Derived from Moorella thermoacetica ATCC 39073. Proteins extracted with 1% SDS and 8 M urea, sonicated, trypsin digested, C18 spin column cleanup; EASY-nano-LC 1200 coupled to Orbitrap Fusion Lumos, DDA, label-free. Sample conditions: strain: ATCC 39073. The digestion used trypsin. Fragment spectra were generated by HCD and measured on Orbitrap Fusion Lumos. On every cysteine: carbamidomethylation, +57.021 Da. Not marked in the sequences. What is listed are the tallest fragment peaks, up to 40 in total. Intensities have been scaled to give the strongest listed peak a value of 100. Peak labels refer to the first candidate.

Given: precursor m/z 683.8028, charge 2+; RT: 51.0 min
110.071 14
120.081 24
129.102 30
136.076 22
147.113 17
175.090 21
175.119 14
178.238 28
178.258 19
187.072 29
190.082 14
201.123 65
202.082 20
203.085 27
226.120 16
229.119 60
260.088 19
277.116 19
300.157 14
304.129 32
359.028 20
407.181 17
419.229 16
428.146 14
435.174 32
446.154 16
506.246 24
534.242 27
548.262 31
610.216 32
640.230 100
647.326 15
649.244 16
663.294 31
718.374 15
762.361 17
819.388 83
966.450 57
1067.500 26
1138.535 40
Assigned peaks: y2 +NG 190.082 | y3 +S 277.116 | y7 649.244 | b3 +VGM(+15.99) 304.129 | b4 +M 435.174 | b5 +V 534.242 | b6 +L 647.326 | y3-NH3 260.088 | y5-NH3 446.154 | a2 129.102 | a4 407.181 | a5 506.246
Sequence: VGM(+15.99)MVLAGEGESNG
Estimated confidence: likely
Other contenders: VGMM(+15.99)VLAGEGESNG, long shot
The site of the modification is ambiguous.
Precursor neutral mass: 1365.591 Da